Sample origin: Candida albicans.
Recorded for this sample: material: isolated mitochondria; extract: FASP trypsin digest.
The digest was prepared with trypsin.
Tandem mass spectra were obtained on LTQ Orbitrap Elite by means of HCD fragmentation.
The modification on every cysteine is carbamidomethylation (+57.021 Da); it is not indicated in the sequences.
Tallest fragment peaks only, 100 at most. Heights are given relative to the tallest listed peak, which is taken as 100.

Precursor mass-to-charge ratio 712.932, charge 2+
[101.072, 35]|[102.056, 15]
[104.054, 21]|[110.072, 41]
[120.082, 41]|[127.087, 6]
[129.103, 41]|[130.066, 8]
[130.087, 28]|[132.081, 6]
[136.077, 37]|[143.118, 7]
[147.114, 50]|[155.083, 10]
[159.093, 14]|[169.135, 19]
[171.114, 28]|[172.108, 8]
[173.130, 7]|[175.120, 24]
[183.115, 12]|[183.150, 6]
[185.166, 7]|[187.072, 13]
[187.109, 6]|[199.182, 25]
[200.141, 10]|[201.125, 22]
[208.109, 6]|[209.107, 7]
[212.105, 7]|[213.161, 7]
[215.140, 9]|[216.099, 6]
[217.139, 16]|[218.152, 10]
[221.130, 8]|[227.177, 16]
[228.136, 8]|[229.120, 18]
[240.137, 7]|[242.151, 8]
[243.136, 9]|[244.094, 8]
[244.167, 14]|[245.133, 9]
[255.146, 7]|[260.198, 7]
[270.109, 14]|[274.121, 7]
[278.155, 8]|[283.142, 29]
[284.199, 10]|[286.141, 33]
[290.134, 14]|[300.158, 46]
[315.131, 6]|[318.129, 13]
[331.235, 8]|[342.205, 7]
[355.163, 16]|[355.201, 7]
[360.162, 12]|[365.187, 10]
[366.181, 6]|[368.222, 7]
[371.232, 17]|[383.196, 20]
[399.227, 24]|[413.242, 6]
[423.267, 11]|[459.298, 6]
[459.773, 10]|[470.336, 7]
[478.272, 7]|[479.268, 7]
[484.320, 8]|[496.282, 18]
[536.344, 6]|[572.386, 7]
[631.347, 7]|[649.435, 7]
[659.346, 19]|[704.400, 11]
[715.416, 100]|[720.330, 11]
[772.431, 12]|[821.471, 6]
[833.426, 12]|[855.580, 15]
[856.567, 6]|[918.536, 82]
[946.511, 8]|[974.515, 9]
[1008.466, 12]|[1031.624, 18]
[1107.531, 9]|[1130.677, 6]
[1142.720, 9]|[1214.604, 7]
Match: PGQSTVGLLIQLAK
Confidence: probable, 90%
Alternative assignments: none
Formula: C64H113N17O19; Calculated mass: 1423.8399 Da; Matched intensity: 19%; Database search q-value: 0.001; From protein: Mitochondrial thiamine pyrophosphate carrier 1 (MIR1, Q5AP79); Location: 250-263; Taxon: Candida albicans; Neutral mass: 1423.849 Da; Residues the ladder does not order: P1-G2, S4-V6, G7-L9
Peak assignments:
101.072,imm Q
127.087,a2
129.103,y1-H2O
130.087,y1-NH3
147.114,y1
155.083,b2
200.141,y2-H2O
201.125,y2-NH3
218.152,y2
255.146,a3
283.142,b3
331.235,y3
459.298,y4
572.386,y5
855.580,y8
1142.720,y11